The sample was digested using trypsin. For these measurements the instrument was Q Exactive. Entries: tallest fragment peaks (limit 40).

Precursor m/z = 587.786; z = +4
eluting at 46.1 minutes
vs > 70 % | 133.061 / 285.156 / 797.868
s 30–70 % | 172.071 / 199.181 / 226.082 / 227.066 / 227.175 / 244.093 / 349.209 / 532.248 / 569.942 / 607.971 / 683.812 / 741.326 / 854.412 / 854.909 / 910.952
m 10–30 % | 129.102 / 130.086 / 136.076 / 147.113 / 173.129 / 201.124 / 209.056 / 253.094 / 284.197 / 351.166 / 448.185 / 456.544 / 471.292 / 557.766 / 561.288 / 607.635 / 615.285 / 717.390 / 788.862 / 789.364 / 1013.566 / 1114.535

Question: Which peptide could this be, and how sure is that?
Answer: DQNGLLILDHDEHMRPDTTK (0.99)

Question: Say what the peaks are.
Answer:
y1-H2O+	129.102
y1-NH3+	130.086
y1+	147.113
int(NG)	172.071
int(LL-CO)	199.181
b2-H2O+	226.082
b2-NH3+	227.066
int(LL)	227.175
b2+	244.093
int(DH)	253.094
int(GLL)	284.197
int(NGL)	285.156
y3+	349.209
y13+++	532.248
y9++	557.766
y5+	561.288
y14+++	569.942
y15+++	607.635
y15+++ M+1	607.971
y10++	615.285
y11++	683.812
y6+	717.390
y12++	741.326
y13-H2O++	788.862
y13-H2O++ M+1	789.364
y13++	797.868
y14++	854.412
y14++ M+1	854.909
y15++	910.952
y9+	1114.535

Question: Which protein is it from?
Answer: Putative acyltransferase Rv0859 (fadA, O53871), residues 196 to 215.

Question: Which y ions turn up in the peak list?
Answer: y1, y3, y5, y6, y9, y10, y11, y12, y13, y14 and y15.

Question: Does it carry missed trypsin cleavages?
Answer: No missed sites.

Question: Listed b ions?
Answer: b2.